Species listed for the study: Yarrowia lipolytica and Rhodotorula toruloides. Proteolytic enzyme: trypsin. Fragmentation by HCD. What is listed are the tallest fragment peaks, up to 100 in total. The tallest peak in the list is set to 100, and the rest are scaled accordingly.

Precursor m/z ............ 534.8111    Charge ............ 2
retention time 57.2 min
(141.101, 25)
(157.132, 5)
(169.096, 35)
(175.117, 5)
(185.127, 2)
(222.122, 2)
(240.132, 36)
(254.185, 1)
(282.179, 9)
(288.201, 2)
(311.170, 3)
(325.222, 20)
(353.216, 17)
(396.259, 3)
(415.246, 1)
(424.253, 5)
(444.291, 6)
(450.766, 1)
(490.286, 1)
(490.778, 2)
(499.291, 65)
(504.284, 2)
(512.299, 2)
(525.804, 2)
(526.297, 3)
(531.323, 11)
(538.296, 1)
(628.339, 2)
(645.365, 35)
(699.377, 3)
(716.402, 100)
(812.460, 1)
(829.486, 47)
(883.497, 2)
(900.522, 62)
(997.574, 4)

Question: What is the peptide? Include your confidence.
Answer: APAIANSGVLR, 0.99

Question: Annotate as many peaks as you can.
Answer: 716.402 y7; 499.291 y10^2+; 900.522 y9; 829.486 y8; 240.132 b3; 645.365 y6; 169.096 b2; 141.101 a2; 325.222 a4; 353.216 b4; 531.323 y5; 282.179 int(PAI); 444.291 y4; 175.117 y1; 424.253 b5; 157.132 int(AI-CO); 997.574 y10; 699.377 y7-NH3; 396.259 a5; 526.297 prec-NH3^2+; 185.127 int(AI); 525.804 prec-H2O^2+; 490.778 y10-NH3^2+; 288.201 y2; 628.339 y6-NH3; 883.497 y9-NH3; 222.122 b3-H2O; 415.246 y8^2+; 538.296 b6; 450.766 y9^2+; 490.286 y10-H2O^2+; 812.460 y8-NH3